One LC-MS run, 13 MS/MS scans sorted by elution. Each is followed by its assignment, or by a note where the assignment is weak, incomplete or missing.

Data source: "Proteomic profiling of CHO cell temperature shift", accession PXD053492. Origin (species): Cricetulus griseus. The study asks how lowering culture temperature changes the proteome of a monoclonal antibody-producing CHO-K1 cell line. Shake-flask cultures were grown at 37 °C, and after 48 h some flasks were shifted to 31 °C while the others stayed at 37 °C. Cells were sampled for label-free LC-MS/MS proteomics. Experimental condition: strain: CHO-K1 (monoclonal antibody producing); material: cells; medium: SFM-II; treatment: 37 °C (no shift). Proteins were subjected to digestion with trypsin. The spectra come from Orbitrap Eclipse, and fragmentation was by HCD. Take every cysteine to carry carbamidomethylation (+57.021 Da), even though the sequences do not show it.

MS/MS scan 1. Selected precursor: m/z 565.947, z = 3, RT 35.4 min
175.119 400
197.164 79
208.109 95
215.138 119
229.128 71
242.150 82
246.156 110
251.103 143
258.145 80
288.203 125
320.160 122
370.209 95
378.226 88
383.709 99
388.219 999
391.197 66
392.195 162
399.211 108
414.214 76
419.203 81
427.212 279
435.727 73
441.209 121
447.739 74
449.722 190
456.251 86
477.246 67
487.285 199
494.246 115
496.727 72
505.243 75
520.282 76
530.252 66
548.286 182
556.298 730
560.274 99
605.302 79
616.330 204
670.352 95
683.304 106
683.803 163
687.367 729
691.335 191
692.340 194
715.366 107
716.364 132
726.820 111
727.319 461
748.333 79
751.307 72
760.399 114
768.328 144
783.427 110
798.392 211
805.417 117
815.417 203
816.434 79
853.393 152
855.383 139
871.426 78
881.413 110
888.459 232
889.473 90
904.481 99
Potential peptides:
  KKS(ph)ETNLQAEVPGSK [75%]
  KKSET(ph)NLQAEVPGSK [5%]
Positional isomers that this scan does not fully resolve.
Peak annotations for the first candidate:
175.119 400 none
197.164 79 none
208.109 95 none
215.138 119 none
229.128 71 none
242.150 82 int(LQ)
246.156 110 none
251.103 143 none
258.145 80 none
288.203 125 none
320.160 122 none
370.209 95 y4-H2O+
378.226 88 none
383.709 99 none
388.219 999 y4+
391.197 66 none
392.195 162 none
399.211 108 y8-H2O++
414.214 76 none
419.203 81 none
427.212 279 none
435.727 73 none
441.209 121 b7++
447.739 74 none
449.722 190 none
456.251 86 b8-H3PO4++
477.246 67 none
487.285 199 y5+
494.246 115 none
496.727 72 b8-NH3++
505.243 75 b8++
520.282 76 none
530.252 66 none
548.286 182 none
556.298 730 none
560.274 99 p-NH3+++
605.302 79 none
616.330 204 y6+
670.352 95 b6-H3PO4+
683.304 106 none
683.803 163 none
687.367 729 y7+
691.335 191 none
692.340 194 none
715.366 107 none
716.364 132 none
726.820 111 none
727.319 461 none
748.333 79 none
751.307 72 b6-NH3+
760.399 114 none
768.328 144 b6+
783.427 110 none
798.392 211 y8-NH3+
805.417 117 none
815.417 203 none
816.434 79 none
853.393 152 none
855.383 139 none
871.426 78 none
881.413 110 b7+
888.459 232 none
889.473 90 none
904.481 99 none

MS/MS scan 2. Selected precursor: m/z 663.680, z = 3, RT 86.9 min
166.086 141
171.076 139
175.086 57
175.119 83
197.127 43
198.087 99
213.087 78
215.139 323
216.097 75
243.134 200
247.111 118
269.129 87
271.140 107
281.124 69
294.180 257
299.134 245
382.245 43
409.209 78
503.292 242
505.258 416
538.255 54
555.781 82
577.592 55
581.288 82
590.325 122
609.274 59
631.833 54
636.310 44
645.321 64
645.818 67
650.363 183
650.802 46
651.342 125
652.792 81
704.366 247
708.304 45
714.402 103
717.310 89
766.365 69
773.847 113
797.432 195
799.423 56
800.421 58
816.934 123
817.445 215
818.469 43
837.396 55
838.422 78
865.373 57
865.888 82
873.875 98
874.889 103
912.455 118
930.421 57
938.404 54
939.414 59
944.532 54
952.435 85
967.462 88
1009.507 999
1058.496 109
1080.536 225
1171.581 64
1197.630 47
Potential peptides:
  GSVEEEKIDAILNSSQIR at M+1 [90%]
Cleavages seen: 6 of 17; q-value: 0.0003
Peak annotations:
166.086 141 none
171.076 139 none
175.086 57 none
175.119 83 y1+
197.127 43 none
198.087 99 none
213.087 78 none
215.139 323 none
216.097 75 none
243.134 200 none
247.111 118 none
269.129 87 none
271.140 107 none
281.124 69 none
294.180 257 none
299.134 245 none
382.245 43 none
409.209 78 none
503.292 242 y4+
505.258 416 none
538.255 54 none
555.781 82 none
577.592 55 none
581.288 82 none
590.325 122 y5+
609.274 59 none
631.833 54 none
636.310 44 none
645.321 64 none
645.818 67 none
650.363 183 none
650.802 46 none
651.342 125 none
652.792 81 none
704.366 247 y6+
708.304 45 none
714.402 103 none
717.310 89 none
766.365 69 none
773.847 113 none
797.432 195 none
799.423 56 y14-H2O++
800.421 58 y7-NH3+
816.934 123 none
817.445 215 y7+
818.469 43 none
837.396 55 none
838.422 78 none
865.373 57 none
865.888 82 none
873.875 98 none
874.889 103 none
912.455 118 none
930.421 57 none
938.404 54 none
939.414 59 none
944.532 54 none
952.435 85 none
967.462 88 none
1009.507 999 none
1058.496 109 b10+
1080.536 225 none
1171.581 64 b11+
1197.630 47 none

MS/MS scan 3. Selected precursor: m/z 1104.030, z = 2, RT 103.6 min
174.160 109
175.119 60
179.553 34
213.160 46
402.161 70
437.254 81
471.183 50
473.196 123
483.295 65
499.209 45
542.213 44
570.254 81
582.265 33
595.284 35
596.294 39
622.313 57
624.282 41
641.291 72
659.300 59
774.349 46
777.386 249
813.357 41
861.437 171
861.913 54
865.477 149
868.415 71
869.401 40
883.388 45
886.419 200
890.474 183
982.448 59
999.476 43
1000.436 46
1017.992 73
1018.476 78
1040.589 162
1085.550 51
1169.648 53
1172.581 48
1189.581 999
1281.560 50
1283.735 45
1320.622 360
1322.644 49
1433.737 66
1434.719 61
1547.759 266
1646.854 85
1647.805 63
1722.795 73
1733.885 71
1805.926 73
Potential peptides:
  DSAGAASVNLMPSDLPQDVYR at M+1 [99%]
Cleavages seen: 10 of 20; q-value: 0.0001
Peak annotations:
174.160 109 none
175.119 60 y1+
179.553 34 none
213.160 46 none
402.161 70 b5+
437.254 81 y3+
471.183 50 none
473.196 123 b6+
483.295 65 none
499.209 45 none
542.213 44 b7-H2O+
570.254 81 none
582.265 33 none
595.284 35 none
596.294 39 none
622.313 57 none
624.282 41 none
641.291 72 b8-H2O+
659.300 59 b8+
774.349 46 none
777.386 249 y6+
813.357 41 none
861.437 171 none
861.913 54 none
865.477 149 none
868.415 71 b10-H2O+
869.401 40 b10-NH3+
883.388 45 none
886.419 200 b10+
890.474 183 y7+
982.448 59 none
999.476 43 none
1000.436 46 b11-NH3+
1017.992 73 none
1018.476 78 none
1040.589 162 none
1085.550 51 none
1169.648 53 none
1172.581 48 y10-NH3+
1189.581 999 y10+
1281.560 50 none
1283.735 45 none
1320.622 360 y11+
1322.644 49 none
1433.737 66 y12+
1434.719 61 none
1547.759 266 y13+
1646.854 85 none
1647.805 63 none
1722.795 73 none
1733.885 71 y15+
1805.926 73 none

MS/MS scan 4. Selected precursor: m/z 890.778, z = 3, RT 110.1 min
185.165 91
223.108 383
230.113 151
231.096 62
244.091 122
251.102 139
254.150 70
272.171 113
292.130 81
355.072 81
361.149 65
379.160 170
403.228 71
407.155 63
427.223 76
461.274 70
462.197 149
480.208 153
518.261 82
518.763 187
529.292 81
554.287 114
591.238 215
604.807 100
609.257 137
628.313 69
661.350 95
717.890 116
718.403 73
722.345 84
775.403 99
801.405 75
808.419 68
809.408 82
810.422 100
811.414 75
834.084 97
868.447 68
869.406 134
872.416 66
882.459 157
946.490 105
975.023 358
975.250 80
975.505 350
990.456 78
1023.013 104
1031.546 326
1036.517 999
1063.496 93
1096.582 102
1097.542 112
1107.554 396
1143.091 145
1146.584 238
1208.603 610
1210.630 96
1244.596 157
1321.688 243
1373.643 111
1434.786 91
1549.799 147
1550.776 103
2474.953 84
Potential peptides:
  SYQTEIGQTLDLITAPQGHVDLDR [99%]
Cleavages seen: 16 of 23; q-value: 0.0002
Peak annotations:
185.165 91 none
223.108 383 a2+
230.113 151 int(QT)
231.096 62 int(TE)
244.091 122 none
251.102 139 b2+
254.150 70 none
272.171 113 none
292.130 81 int(YQ)
355.072 81 none
361.149 65 b3-H2O+
379.160 170 b3+
403.228 71 y3+
407.155 63 none
427.223 76 none
461.274 70 none
462.197 149 b4-H2O+
480.208 153 b4+
518.261 82 y4+
518.763 187 y9++
529.292 81 none
554.287 114 y10++
591.238 215 b5-H2O+
604.807 100 y11++
609.257 137 b5+
628.313 69 none
661.350 95 y12++
717.890 116 y13++
718.403 73 none
722.345 84 b6+
775.403 99 y14++
801.405 75 none
808.419 68 none
809.408 82 none
810.422 100 none
811.414 75 y7+
834.084 97 none
868.447 68 none
869.406 134 none
872.416 66 none
882.459 157 y16++
946.490 105 y17++
975.023 358 y18++
975.250 80 none
975.505 350 none
990.456 78 b9-H2O+
1023.013 104 none
1031.546 326 y19++
1036.517 999 y9+
1063.496 93 none
1096.582 102 none
1097.542 112 none
1107.554 396 y10+
1143.091 145 none
1146.584 238 y21++
1208.603 610 y11+
1210.630 96 y22++
1244.596 157 none
1321.688 243 y12+
1373.643 111 none
1434.786 91 y13+
1549.799 147 y14+
1550.776 103 none
2474.953 84 none

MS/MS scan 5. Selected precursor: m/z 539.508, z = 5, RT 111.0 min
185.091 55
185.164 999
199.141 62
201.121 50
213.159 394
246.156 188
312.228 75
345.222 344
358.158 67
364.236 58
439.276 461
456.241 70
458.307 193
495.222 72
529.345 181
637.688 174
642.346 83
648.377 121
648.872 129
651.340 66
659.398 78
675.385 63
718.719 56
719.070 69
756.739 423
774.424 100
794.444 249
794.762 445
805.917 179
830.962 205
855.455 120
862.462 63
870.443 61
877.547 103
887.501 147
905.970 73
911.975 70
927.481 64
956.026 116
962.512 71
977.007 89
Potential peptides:
  LVVLDEIHLLHDDRGPVLEALVAR at M+1 [99%]
Cleavages seen: 13 of 23; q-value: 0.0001
Peak annotations:
185.091 55 none
185.164 999 a2+
199.141 62 none
201.121 50 none
213.159 394 b2+
246.156 188 y2+
312.228 75 b3+
345.222 344 y3+
358.158 67 int(LDE)
364.236 58 int(IHL)
439.276 461 none
456.241 70 none
458.307 193 y4+
495.222 72 int(DEIH)
529.345 181 y5+
637.688 174 y17+++
642.346 83 none
648.377 121 y12++
648.872 129 none
651.340 66 none
659.398 78 none
675.385 63 y18+++
718.719 56 none
719.070 69 none
756.739 423 y20+++
774.424 100 y14++
794.444 249 y21+++
794.762 445 none
805.917 179 none
830.962 205 y15++
855.455 120 none
862.462 63 none
870.443 61 none
877.547 103 none
887.501 147 y16++
905.970 73 none
911.975 70 none
927.481 64 none
956.026 116 y17++
962.512 71 none
977.007 89 none

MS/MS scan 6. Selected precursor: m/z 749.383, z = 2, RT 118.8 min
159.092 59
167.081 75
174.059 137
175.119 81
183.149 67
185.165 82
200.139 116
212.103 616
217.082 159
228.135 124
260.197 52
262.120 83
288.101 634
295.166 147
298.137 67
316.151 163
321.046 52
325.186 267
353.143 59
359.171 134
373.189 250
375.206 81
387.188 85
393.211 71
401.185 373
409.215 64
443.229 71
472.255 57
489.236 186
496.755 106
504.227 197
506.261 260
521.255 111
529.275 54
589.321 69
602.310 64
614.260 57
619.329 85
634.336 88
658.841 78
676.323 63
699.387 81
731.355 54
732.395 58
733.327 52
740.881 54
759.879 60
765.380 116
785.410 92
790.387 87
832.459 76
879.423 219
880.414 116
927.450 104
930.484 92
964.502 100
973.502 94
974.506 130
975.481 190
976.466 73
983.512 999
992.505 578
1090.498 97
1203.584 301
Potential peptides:
  KFMNPFNLPNLY [99%]
Cleavages seen: 7 of 11; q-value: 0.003
Peak annotations:
159.092 59 none
167.081 75 none
174.059 137 none
175.119 81 none
183.149 67 none
185.165 82 none
200.139 116 none
212.103 616 none
217.082 159 none
228.135 124 none
260.197 52 none
262.120 83 none
288.101 634 none
295.166 147 y2+
298.137 67 none
316.151 163 none
321.046 52 none
325.186 267 int(NLP)
353.143 59 none
359.171 134 int(NPF)
373.189 250 none
375.206 81 int(FNL)
387.188 85 none
393.211 71 none
401.185 373 none
409.215 64 y3+
443.229 71 none
472.255 57 int(PFNL)
489.236 186 y4-NH3+
496.755 106 b8++
504.227 197 b4-NH3+
506.261 260 y4+
521.255 111 b4+
529.275 54 none
589.321 69 none
602.310 64 b10++
614.260 57 none
619.329 85 none
634.336 88 none
658.841 78 b11++
676.323 63 none
699.387 81 none
731.355 54 none
732.395 58 none
733.327 52 none
740.881 54 p-NH3++
759.879 60 none
765.380 116 b6+
785.410 92 none
790.387 87 none
832.459 76 none
879.423 219 b7+
880.414 116 none
927.450 104 none
930.484 92 none
964.502 100 none
973.502 94 none
974.506 130 b8-H2O+
975.481 190 b8-NH3+
976.466 73 none
983.512 999 none
992.505 578 b8+
1090.498 97 none
1203.584 301 b10+

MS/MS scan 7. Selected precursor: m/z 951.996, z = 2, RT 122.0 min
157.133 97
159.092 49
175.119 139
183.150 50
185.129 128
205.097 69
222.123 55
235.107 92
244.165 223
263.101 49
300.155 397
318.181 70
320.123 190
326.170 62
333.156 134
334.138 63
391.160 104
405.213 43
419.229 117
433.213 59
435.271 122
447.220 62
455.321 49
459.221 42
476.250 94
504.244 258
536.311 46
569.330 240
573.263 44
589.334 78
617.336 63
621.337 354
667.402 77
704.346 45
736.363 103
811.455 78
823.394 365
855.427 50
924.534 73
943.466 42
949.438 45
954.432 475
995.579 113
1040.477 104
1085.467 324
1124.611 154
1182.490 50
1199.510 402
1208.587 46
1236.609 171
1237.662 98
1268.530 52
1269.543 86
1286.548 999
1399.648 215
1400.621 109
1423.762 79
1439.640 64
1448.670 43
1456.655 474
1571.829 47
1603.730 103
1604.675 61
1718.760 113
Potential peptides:
  FGQFGEIEAIELPIDPK [90%]
Cleavages seen: 9 of 16; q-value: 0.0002
Peak annotations:
157.133 97 none
159.092 49 none
175.119 139 none
183.150 50 none
185.129 128 none
205.097 69 b2+
222.123 55 none
235.107 92 none
244.165 223 y2+
263.101 49 none
300.155 397 none
318.181 70 none
320.123 190 none
326.170 62 none
333.156 134 b3+
334.138 63 none
391.160 104 none
405.213 43 none
419.229 117 none
433.213 59 none
435.271 122 none
447.220 62 none
455.321 49 none
459.221 42 none
476.250 94 none
504.244 258 none
536.311 46 none
569.330 240 y5+
573.263 44 none
589.334 78 none
617.336 63 none
621.337 354 none
667.402 77 none
704.346 45 none
736.363 103 none
811.455 78 y7+
823.394 365 none
855.427 50 none
924.534 73 y8+
943.466 42 none
949.438 45 none
954.432 475 none
995.579 113 y9+
1040.477 104 none
1085.467 324 none
1124.611 154 y10+
1182.490 50 none
1199.510 402 none
1208.587 46 none
1236.609 171 none
1237.662 98 none
1268.530 52 none
1269.543 86 none
1286.548 999 none
1399.648 215 none
1400.621 109 none
1423.762 79 y13+
1439.640 64 none
1448.670 43 none
1456.655 474 none
1571.829 47 none
1603.730 103 none
1604.675 61 none
1718.760 113 none

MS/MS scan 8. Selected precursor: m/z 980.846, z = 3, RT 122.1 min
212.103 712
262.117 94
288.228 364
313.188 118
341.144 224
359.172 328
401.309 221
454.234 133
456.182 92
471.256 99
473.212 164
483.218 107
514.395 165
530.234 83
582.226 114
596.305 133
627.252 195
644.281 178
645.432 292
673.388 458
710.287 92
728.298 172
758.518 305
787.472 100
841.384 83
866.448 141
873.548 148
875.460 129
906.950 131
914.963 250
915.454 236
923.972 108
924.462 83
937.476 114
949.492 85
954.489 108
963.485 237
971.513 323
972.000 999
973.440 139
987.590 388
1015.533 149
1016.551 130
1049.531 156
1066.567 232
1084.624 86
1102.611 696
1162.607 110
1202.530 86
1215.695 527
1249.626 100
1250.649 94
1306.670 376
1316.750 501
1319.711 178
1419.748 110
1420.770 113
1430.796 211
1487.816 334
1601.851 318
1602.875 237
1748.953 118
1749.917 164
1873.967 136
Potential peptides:
  ALQASPGQEALPEN(deam)LLGSFNDLPTQSIK at M+1 [50%]
  ALQASPGQEALPENLLGSFNDLPTQSIK at M+2 [40%]
Either deamidation, or the instrument picked a heavier isotope.
Peak annotations for the first candidate:
212.103 712 none
262.117 94 none
288.228 364 none
313.188 118 b3+
341.144 224 none
359.172 328 none
401.309 221 none
454.234 133 b5-NH3+
456.182 92 none
471.256 99 b5+
473.212 164 none
483.218 107 none
514.395 165 none
530.234 83 none
582.226 114 none
596.305 133 none
627.252 195 none
644.281 178 none
645.432 292 none
673.388 458 y6+
710.287 92 none
728.298 172 none
758.518 305 none
787.472 100 none
841.384 83 none
866.448 141 none
873.548 148 none
875.460 129 none
906.950 131 none
914.963 250 none
915.454 236 none
923.972 108 none
924.462 83 none
937.476 114 y17++
949.492 85 none
954.489 108 none
963.485 237 none
971.513 323 none
972.000 999 none
973.440 139 none
987.590 388 none
1015.533 149 y9+
1016.551 130 none
1049.531 156 b11-NH3+
1066.567 232 b11+
1084.624 86 none
1102.611 696 none
1162.607 110 y10+
1202.530 86 none
1215.695 527 none
1249.626 100 y11+
1250.649 94 none
1306.670 376 y12+
1316.750 501 none
1319.711 178 none
1419.748 110 y13+
1420.770 113 none
1430.796 211 none
1487.816 334 none
1601.851 318 none
1602.875 237 none
1748.953 118 none
1749.917 164 none
1873.967 136 y17+

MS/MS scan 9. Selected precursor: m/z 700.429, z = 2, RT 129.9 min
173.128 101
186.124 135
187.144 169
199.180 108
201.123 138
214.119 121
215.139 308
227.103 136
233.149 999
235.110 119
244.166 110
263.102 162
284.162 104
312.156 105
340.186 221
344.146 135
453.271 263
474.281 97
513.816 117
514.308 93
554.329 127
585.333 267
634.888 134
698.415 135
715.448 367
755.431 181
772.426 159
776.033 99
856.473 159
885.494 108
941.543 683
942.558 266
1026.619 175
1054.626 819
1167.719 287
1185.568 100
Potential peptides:
  LKVNFLPEIITL [90%]
Cleavages seen: 5 of 11; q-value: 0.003
Peak annotations:
173.128 101 none
186.124 135 int(VN-CO)
187.144 169 none
199.180 108 none
201.123 138 none
214.119 121 int(VN)
215.139 308 y2-H2O+
227.103 136 int(PE)
233.149 999 y2+
235.110 119 none
244.166 110 none
263.102 162 none
284.162 104 none
312.156 105 none
340.186 221 int(LPE)
344.146 135 none
453.271 263 int(LPEI)
474.281 97 none
513.816 117 none
514.308 93 none
554.329 127 none
585.333 267 b5-NH3+
634.888 134 b11++
698.415 135 b6-NH3+
715.448 367 b6+
755.431 181 none
772.426 159 none
776.033 99 none
856.473 159 none
885.494 108 none
941.543 683 b8+
942.558 266 none
1026.619 175 none
1054.626 819 b9+
1167.719 287 b10+
1185.568 100 none

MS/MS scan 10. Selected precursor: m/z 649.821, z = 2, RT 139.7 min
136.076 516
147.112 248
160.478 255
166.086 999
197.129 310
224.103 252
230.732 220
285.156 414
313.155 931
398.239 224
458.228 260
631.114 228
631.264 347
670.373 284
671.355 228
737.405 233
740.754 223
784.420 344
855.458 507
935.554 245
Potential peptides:
  TDGALLVNAMFF [99%]
Cleavages seen: 6 of 11; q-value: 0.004
Peak annotations:
136.076 516 none
147.112 248 none
160.478 255 none
166.086 999 y1+
197.129 310 none
224.103 252 none
230.732 220 none
285.156 414 int(VNA)
313.155 931 y2+
398.239 224 int(LVNA)
458.228 260 b5+
631.114 228 none
631.264 347 none
670.373 284 b7+
671.355 228 none
737.405 233 none
740.754 223 none
784.420 344 b8+
855.458 507 b9+
935.554 245 none

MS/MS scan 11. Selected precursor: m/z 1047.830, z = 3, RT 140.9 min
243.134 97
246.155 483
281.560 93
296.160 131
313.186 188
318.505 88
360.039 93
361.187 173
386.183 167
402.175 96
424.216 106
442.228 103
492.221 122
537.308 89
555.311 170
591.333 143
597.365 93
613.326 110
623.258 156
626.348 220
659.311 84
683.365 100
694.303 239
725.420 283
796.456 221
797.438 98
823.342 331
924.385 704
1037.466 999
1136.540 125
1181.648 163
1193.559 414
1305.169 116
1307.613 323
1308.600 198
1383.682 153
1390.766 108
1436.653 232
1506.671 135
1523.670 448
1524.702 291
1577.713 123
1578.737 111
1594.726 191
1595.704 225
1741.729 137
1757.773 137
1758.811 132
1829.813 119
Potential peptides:
  EIAQLAVAWQAMAYASENGVLTEAMMDAR at M+1 [98%]
Cleavages seen: 22 of 28; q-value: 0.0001
Peak annotations:
243.134 97 b2+
246.155 483 y2+
281.560 93 none
296.160 131 b3-H2O+
313.186 188 int(IAQ)
318.505 88 none
360.039 93 none
361.187 173 y3+
386.183 167 int(AWQ)
402.175 96 none
424.216 106 b4-H2O+
442.228 103 b4+
492.221 122 y4+
537.308 89 b5-H2O+
555.311 170 b5+
591.333 143 none
597.365 93 none
613.326 110 none
623.258 156 y5+
626.348 220 b6+
659.311 84 none
683.365 100 none
694.303 239 y6+
725.420 283 b7+
796.456 221 b8+
797.438 98 none
823.342 331 y7+
924.385 704 y8+
1037.466 999 y9+
1136.540 125 y10+
1181.648 163 b11+
1193.559 414 y11+
1305.169 116 none
1307.613 323 y12+
1308.600 198 none
1383.682 153 b13+
1390.766 108 none
1436.653 232 y13+
1506.671 135 y14-NH3+
1523.670 448 y14+
1524.702 291 none
1577.713 123 y15-NH3+
1578.737 111 none
1594.726 191 y15+
1595.704 225 none
1741.729 137 none
1757.773 137 y16+
1758.811 132 none
1829.813 119 none

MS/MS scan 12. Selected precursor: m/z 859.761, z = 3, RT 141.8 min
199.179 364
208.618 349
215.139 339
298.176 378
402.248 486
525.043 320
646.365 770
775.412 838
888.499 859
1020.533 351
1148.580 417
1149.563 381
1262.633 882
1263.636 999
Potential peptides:
  NTQESNAELITLNEMIEMLINR at M+1 [85%]
Cleavages seen: 6 of 21; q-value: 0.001
Peak annotations:
199.179 364 none
208.618 349 none
215.139 339 int(IT)
298.176 378 none
402.248 486 y3+
525.043 320 none
646.365 770 y5+
775.412 838 y6+
888.499 859 y7+
1020.533 351 none
1148.580 417 y9+
1149.563 381 none
1262.633 882 y10+
1263.636 999 y10+ M+1

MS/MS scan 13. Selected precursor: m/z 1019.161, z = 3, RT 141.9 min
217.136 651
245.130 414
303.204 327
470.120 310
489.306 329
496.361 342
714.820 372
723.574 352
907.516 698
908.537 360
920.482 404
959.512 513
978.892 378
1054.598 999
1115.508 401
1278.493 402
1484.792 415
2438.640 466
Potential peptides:
  MLDNFDCFGDKLLDESVFSAFLSVVGK at M+2 [60%]
Peak annotations:
217.136 651 a2+
245.130 414 b2+
303.204 327 y3+
470.120 310 none
489.306 329 y5+
496.361 342 none
714.820 372 none
723.574 352 none
907.516 698 y9+
908.537 360 none
920.482 404 none
959.512 513 none
978.892 378 none
1054.598 999 y10+
1115.508 401 none
1278.493 402 none
1484.792 415 y14+
2438.640 466 none